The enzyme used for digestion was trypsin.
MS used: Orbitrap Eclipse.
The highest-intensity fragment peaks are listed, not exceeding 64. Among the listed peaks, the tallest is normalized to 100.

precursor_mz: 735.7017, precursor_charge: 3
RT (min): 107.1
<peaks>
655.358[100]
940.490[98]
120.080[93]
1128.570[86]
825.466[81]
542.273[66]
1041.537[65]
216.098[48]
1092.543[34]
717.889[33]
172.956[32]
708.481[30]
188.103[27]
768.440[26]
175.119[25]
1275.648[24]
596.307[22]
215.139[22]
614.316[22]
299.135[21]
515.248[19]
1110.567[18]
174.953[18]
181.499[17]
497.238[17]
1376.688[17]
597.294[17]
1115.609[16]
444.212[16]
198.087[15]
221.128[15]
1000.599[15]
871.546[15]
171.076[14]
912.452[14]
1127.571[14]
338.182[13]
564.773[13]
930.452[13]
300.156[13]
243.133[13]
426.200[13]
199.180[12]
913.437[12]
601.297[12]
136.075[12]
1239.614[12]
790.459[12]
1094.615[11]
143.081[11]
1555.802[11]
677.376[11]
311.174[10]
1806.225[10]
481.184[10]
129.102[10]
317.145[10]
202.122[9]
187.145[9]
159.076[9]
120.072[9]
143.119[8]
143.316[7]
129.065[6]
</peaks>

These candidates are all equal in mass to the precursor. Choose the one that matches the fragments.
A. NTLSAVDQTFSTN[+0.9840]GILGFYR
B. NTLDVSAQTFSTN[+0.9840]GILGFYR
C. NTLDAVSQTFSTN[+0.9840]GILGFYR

NTLDAVSQTFSTN[+0.9840]GILGFYR, labeled C. Matched b and y fragment ions: 14 for A, 15 for B and 17 for C.

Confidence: firm
Matched peaks:
ion	m/z
y5	655.358
y8	940.490
Imm-F	120.080
y10	1128.570
y7	825.466
y4	542.273
y9	1041.537
b2	216.098
a2	188.103
y6	768.440
y1	175.119
y11	1275.648
b6-H2O	596.307
int TL	215.139
b6	614.316
int SQT-H2O	299.135
b5	515.248
y10-H2O	1110.567
b5-H2O	497.238
y12	1376.688
b6-NH3	597.294
b4	444.212
b2-H2O	198.087
b9-H2O	912.452
y2	338.182
b9	930.452
int LDA	300.156
y3 2+	243.133
b4-H2O	426.200
b9-NH3	913.437
Imm-Y	136.075
b3-H2O	311.174
int SQT	317.145
int TL-CO	187.145